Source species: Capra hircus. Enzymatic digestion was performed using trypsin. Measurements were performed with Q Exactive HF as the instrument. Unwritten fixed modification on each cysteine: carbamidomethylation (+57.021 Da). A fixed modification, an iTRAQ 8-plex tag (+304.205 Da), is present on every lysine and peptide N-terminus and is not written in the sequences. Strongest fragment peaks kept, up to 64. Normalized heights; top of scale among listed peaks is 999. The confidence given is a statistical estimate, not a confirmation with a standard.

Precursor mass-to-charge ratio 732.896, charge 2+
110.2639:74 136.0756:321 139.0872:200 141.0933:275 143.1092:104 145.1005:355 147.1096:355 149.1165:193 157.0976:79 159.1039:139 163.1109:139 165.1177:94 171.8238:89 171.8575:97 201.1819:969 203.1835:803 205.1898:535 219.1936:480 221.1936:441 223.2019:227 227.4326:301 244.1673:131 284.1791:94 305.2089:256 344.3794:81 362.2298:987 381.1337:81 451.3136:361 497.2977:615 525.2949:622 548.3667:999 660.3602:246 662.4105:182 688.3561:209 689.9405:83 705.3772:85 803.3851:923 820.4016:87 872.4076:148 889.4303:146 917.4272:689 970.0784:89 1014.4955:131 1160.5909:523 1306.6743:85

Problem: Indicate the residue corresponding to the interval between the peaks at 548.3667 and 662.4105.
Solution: For a gap of 114.0438, the match is asparagine (N), with residue mass 114.0429.

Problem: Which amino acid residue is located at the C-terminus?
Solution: Lysine, symbol K.

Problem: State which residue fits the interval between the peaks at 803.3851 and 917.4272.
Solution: The difference is 114.0421, which corresponds to asparagine (N), residue mass 114.0429.

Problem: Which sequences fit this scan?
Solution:
1) GYYDNPK, probability 0.99

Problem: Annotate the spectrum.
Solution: {"451.3136": "y1", "548.3667": "y2", "662.4105": "y3", "362.2298": "b1", "525.2949": "b2", "688.3561": "b3", "803.3851": "b4", "917.4272": "b5", "497.2977": "a2", "660.3602": "a3", "889.4303": "a5", "136.0756": "immonium Y", "305.2089": "tag ion"}

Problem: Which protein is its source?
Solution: Malectin (A0A8C2RBW0), residues 189 to 195 (other genes whose proteins hold it: 1).

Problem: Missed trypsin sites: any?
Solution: Missed sites: 0.

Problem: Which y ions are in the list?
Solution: y1, y2 and y3.

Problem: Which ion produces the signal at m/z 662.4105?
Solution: At m/z 662.4105 the ion is y3, which denotes the last 3 residues (NPK), charge 1+.